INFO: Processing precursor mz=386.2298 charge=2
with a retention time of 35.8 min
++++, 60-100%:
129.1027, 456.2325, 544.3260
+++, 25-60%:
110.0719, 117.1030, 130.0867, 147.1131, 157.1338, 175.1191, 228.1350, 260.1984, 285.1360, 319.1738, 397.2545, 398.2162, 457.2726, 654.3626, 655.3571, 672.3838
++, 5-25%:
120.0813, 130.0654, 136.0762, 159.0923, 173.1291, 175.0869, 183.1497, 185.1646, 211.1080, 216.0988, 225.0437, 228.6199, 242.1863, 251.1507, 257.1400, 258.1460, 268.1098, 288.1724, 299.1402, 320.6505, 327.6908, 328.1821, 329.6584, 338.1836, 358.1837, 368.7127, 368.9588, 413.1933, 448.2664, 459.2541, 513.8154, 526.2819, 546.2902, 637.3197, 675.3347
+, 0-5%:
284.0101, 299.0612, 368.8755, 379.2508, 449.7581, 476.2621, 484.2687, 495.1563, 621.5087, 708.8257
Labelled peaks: 147.1131 (y_1 +K) | 260.1984 (y_2 +L) | 397.2545 (y_3 +H) | 544.3260 (y_4 +F) | 672.3838 (y_5 +Q) | 228.1350 (b_2 +VQ) | 129.1027 (y_1-H2O) | 130.0867 (y_1-NH3) | 242.1863 (y_2-H2O) | 655.3571 (y_5-NH3) | 328.1821 (y_5-NH3++) | 211.1080 (b_2-NH3) | 413.1933 (QFH internal) | 526.2819 (QFHL internal) | 110.0719 (imm(H)) | 120.0813 (imm(F))
Proposed sequence: VQFHLK
Confidence: firm, 99%
Other contenders: none found
PTMs: none
Precursor mass error: +1.5 ppm
Explained intensity: 46%
Source protein: FACT complex subunit SPT16 (SUPT16H, Q9Y5B9)
Position in protein: 848-853
Protein's organism: Homo sapiens
Order taken from the database: none

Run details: Sample: Homo sapiens. Protease used: trypsin. The technique used to fragment the peptides was HCD.